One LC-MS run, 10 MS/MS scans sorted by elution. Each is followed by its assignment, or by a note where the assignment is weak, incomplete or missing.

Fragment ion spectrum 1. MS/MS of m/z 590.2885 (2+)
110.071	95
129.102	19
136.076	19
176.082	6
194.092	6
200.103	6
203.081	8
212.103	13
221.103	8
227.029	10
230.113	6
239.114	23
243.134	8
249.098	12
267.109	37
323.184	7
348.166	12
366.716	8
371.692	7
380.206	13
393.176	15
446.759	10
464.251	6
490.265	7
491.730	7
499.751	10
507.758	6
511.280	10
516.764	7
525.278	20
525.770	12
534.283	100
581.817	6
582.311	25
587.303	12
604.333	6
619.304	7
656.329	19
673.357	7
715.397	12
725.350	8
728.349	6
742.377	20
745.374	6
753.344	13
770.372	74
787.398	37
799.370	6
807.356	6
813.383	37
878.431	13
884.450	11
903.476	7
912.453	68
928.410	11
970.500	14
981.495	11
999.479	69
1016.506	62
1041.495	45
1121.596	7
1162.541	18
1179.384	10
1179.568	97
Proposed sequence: RRMTQNPNY
Confidence: very strong
Intensity explained: 23%; Taxon: Homo sapiens
Annotated peaks:
  393.176 y3
  673.357 b5
  787.398 b6
  884.450 b7
  499.751 b8++
  656.329 b5-NH3
  770.372 b6-NH3
  1179.568 prec
  136.076 imm Y
Probable co-eluting peptide: HEVGHERDSL, charge 2, m/z 589.78; its peaks: b2 267.109, y4 490.265, y5 619.304, y7 813.383, y8 912.453, y9 1041.495

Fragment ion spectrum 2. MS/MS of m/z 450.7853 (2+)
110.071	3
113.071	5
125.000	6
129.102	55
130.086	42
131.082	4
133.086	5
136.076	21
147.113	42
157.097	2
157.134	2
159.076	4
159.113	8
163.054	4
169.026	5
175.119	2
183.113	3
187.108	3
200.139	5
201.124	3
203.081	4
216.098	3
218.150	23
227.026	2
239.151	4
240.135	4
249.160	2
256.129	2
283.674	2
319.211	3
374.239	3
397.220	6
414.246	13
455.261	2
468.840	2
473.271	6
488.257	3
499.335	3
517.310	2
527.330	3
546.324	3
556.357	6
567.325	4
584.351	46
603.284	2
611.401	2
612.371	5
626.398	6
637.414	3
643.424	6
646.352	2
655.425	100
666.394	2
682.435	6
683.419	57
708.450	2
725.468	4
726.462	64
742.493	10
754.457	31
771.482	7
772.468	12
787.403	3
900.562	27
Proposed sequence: GTVRIGVAK
Confidence: very strong
Intensity explained: 80%; Taxon: Homo sapiens
Annotated peaks:
  147.113 y1
  218.150 y2
  374.239 y4
  643.424 y6
  742.493 y7
  159.076 b2
  414.246 b4
  527.330 b5
  584.351 b6
  683.419 b7
  754.457 b8
  129.102 y1-H2O
  130.086 y1-NH3
  200.139 y2-H2O
  201.124 y2-NH3
  626.398 y6-NH3
  725.468 y7-NH3
  240.135 b3-H2O
  397.220 b4-NH3
  567.325 b6-NH3
  283.674 b6-H2O++
  666.394 b7-NH3
  131.082 a2
  499.335 a5
  556.357 a6
  655.425 a7
  726.462 a8
  900.562 prec
  157.097 internal GV

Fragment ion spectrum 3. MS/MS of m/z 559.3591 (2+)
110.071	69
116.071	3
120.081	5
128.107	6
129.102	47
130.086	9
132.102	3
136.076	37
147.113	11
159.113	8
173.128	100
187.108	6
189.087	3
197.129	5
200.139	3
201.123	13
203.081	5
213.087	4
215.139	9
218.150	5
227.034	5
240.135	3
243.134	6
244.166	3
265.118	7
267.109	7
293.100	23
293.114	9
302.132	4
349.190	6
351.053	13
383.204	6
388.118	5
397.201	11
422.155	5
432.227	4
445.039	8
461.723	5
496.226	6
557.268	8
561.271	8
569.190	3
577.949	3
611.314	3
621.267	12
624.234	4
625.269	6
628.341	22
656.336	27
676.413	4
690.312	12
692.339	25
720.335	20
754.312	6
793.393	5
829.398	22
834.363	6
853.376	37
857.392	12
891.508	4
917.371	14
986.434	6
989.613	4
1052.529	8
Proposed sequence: none found
Part of the spectrum fits: TVYEEM[Oxidation]MAK, charge 2, m/z 559.25; its peaks: y1 147.113, b2 201.123, y2 218.150, y3 349.190, y4 496.226, y5 625.269, y6 754.312, y7 917.371

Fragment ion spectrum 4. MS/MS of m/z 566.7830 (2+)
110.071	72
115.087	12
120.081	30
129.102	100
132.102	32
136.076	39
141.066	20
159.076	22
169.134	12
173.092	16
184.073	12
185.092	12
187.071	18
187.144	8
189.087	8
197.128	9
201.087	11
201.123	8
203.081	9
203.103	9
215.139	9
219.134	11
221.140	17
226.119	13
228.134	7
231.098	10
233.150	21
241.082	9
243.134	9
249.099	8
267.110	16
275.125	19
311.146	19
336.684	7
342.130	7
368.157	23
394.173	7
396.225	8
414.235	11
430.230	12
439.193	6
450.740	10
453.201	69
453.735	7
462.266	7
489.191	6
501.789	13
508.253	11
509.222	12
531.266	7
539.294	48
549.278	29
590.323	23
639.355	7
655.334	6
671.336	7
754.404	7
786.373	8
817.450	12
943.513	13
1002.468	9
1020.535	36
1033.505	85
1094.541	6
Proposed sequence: AEDNIQSRSL
Confidence: strong
Intensity explained: 11%; Taxon: Homo sapiens
Annotated peaks:
  132.102 y1
  219.134 y2
  462.266 y4
  590.323 y5
  817.450 y7
  531.266 y9++
  201.087 b2
  201.123 y2-H2O
  173.092 a2

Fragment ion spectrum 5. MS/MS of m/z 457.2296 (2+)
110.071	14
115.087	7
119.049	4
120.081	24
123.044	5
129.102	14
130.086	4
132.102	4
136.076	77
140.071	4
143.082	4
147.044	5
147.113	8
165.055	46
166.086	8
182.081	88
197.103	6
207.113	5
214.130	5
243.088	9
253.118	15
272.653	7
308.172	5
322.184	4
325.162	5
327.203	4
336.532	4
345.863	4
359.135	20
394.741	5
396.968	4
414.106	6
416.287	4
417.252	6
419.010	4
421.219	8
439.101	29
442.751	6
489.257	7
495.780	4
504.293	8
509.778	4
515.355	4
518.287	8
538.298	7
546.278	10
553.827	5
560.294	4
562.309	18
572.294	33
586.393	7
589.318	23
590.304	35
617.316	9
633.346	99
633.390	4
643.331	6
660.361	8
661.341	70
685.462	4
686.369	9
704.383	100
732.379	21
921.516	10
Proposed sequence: GRAGFTAAY
Confidence: very strong
Intensity explained: 61%; Taxon: Homo sapiens
Annotated peaks:
  182.081 y1
  253.118 y2
  214.130 b2
  489.257 b5
  590.304 b6
  661.341 b7
  732.379 b8
  197.103 b2-NH3
  325.162 b4-NH3
  572.294 b6-H2O
  643.331 b7-H2O
  562.309 a6
  633.346 a7
  704.383 a8
  120.081 imm F
  136.076 imm Y

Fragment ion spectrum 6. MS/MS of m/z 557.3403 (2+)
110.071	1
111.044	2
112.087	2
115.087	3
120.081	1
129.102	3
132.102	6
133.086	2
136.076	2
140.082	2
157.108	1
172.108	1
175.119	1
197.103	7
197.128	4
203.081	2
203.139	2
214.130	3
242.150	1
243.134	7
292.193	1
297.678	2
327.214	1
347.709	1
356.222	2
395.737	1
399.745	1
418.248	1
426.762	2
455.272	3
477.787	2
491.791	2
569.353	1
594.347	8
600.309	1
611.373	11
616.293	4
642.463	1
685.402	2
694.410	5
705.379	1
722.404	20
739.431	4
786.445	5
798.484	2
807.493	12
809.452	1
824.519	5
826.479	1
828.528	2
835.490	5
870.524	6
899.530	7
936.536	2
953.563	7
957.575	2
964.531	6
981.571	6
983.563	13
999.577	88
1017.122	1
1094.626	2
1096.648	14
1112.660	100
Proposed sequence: REGEKLIRL
Confidence: strong
Intensity explained: 5%; Taxon: Homo sapiens
Annotated peaks:
  132.102 y1
  642.463 y5
  828.528 y7
  957.575 y8
  600.309 b5
  826.479 b7
  491.791 b8++
  809.452 b7-NH3
  798.484 a7
  112.087 imm R-NH3

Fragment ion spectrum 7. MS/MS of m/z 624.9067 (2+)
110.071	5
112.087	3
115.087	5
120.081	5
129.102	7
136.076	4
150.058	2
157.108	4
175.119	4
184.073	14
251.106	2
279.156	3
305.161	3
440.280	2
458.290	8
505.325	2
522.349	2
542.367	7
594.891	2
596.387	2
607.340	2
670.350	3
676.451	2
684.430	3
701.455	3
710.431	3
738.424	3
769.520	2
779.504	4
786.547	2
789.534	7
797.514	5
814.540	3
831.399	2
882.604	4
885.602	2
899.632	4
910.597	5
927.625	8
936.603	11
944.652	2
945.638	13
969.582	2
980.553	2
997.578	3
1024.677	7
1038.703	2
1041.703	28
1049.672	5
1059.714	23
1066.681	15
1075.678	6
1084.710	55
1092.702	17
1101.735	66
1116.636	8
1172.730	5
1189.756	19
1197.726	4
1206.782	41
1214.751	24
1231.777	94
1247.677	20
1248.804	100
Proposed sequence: RRFLKLLRF
Confidence: strong
Intensity explained: 27%; Taxon: Homo sapiens
Annotated peaks:
  676.451 y5
  789.534 y6
  936.603 y7
  1092.702 y8
  701.455 b5
  814.540 b6
  927.625 b7
  542.367 b8++
  305.161 y2-NH3
  1075.678 y8-NH3
  684.430 b5-NH3
  797.514 b6-NH3
  910.597 b7-NH3
  786.547 a6
  899.632 a7
  1248.804 prec
  112.087 imm R-NH3
  120.081 imm F

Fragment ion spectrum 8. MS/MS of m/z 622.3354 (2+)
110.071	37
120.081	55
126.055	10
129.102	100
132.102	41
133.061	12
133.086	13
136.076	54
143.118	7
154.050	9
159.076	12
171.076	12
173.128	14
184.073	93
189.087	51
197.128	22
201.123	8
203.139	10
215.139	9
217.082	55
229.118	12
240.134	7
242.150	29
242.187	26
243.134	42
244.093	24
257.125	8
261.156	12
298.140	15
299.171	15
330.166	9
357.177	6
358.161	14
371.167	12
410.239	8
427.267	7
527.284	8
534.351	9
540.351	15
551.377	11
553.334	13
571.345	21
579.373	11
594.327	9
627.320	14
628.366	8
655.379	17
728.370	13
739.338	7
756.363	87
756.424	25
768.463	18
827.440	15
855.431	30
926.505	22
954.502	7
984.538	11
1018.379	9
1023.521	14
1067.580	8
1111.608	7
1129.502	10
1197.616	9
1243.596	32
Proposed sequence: RENLNEVVSAL
Confidence: very strong
Intensity explained: 20%; Taxon: Homo sapiens
Annotated peaks:
  132.102 y1
  203.139 y2
  627.320 b5
  756.363 b6
  855.431 b7
  954.502 b8
  739.338 b6-NH3
  1023.521 b9-H2O
  728.370 a6
  827.440 a7
  926.505 a8
Probable co-eluting peptide: SELKIGQIDQL, charge 2, m/z 622.35; its peaks: b2 217.082, b3 330.166, b5 571.345, b6 628.366, b7 756.424, b9 984.538

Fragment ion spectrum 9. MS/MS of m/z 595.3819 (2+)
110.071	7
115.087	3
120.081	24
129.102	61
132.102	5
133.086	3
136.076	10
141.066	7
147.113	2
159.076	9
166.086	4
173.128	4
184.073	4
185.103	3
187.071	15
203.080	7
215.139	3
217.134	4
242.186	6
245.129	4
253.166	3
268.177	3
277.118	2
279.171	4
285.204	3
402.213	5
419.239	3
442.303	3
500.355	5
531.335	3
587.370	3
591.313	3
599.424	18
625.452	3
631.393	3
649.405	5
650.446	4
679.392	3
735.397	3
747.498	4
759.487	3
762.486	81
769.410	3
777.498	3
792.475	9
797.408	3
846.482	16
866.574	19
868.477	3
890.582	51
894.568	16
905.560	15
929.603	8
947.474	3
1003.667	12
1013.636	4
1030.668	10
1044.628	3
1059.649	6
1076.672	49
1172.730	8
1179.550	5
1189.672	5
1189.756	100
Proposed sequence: KRIIRPFFL
Confidence: strong
Intensity explained: 28%; Taxon: Homo sapiens
Annotated peaks:
  132.102 y1
  279.171 y2
  679.392 y5
  792.475 y6
  905.560 y7
  531.335 y8++
  285.204 b2
  1044.628 y8-NH3
  268.177 b2-NH3
  650.446 b5-NH3
  747.498 b6-NH3
  894.568 b7-NH3
  1189.756 prec
  120.081 imm F
Probable co-eluting peptide: GELKYVRIVL, charge 2, m/z 595.37; its peaks: b2 187.071, y4 500.355, b5 591.313, y5 599.424, y6 762.486, b7 846.482, y7 890.582, y8 1003.667

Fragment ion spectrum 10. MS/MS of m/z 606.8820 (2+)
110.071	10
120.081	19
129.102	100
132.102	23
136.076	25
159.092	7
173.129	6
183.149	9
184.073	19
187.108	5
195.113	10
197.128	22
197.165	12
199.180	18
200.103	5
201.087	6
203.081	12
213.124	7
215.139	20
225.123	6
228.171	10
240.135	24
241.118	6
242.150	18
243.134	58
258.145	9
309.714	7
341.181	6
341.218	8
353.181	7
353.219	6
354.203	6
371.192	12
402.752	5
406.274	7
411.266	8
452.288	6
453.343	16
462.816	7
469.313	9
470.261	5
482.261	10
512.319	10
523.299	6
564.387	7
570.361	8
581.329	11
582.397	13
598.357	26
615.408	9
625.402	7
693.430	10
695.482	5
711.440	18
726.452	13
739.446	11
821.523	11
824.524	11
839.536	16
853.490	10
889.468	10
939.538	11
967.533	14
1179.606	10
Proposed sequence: unknown

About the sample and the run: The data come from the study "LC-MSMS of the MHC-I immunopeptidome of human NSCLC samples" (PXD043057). The sample derives from Homo sapiens. Sample conditions: material: lung tumor tissue; clinical group: non-small cell lung carcinoma; extract: MHC class I immunoprecipitation (W6/32), eluted peptides. Take into account that no protease digestion was applied to these peptides. Acquired on orbitrap.